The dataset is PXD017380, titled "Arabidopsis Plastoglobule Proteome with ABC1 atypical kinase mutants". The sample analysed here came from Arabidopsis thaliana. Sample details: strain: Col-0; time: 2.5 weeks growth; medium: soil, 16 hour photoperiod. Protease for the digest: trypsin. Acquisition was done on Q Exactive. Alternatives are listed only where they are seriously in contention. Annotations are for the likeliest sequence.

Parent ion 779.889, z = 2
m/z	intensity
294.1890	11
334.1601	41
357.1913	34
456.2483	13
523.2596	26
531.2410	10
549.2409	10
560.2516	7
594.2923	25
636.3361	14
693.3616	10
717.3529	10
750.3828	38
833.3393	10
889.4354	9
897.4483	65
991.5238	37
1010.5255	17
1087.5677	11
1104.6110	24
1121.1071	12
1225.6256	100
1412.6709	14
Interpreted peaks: {"y11": 1225.6256, "y8": 897.4483, "b2": 334.1601, "y7": 750.3828, "y4": 523.2596, "y5": 594.2923, "y9": 1010.5255, "b12": 1412.6709, "b4": 549.2409, "y6": 693.3616, "b4-H2O": 531.2410}
Putative peptide: FWSQIFGVAFS(+27.99)NK, 0.85; alternatively something else, 0.15
PTMs: formylation on S11 | Chemical formula: C76H103N17O19 | Matched intensity: 65% | Backbone bonds with an ion: 8 of 12 | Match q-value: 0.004 | Taxon: Arabidopsis thaliana | Observed mass: 1557.763 Da | Order not fixed by the main ion series: F1-W2, S3-Q4, F10-N12